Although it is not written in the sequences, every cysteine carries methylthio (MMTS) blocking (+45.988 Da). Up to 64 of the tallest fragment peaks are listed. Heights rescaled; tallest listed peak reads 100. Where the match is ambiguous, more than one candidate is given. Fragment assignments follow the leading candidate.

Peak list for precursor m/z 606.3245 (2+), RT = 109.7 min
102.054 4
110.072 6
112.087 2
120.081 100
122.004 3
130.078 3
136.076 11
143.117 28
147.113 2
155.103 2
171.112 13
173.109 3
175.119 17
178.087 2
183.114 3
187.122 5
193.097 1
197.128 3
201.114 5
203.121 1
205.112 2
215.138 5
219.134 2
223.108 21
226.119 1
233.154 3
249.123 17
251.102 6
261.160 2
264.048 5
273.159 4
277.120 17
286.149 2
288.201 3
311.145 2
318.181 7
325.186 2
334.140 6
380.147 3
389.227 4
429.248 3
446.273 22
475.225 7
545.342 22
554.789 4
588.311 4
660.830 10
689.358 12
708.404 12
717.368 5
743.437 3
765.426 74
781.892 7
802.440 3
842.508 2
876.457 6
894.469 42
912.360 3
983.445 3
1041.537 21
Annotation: {"immonium E": 102.054, "immonium R-NH3": 112.087, "immonium F": 120.081, "immonium Y": 136.076, "a2": 143.117, "b2": 171.112, "y1": 175.119, "int. TL-H2O": 197.128, "int. TL": 215.138, "int. FE-CO": 249.123, "int. LF": 261.160, "int. FE": 277.120, "y2": 288.201, "b3": 318.181, "int. FEG": 334.140, "y4-NH3": 429.248, "y4": 446.273, "y5": 545.342, "y6": 708.404, "y7": 765.426, "y8-H2O": 876.457, "y8": 894.469, "y9": 1041.537}
Possible identities:
  GLFEGYVGTLR	almost certain
Modifications: none | Chemical formula: C56H86N14O16 | Precursor error: -0.1 ppm | Intensity explained: 74% | Bond coverage: 8 of 10 | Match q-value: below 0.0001 | Taxon: Gallus gallus | Precursor neutral mass: 1210.634 Da

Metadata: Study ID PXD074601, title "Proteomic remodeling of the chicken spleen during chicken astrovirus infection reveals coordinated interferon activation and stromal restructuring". The sample comes from Gallus gallus. The sample: strain: specific-pathogen-free White Leghorn; material: spleen; time: 4 days post-infection. Protease for the digest: trypsin. Spectra were acquired on Q Exactive.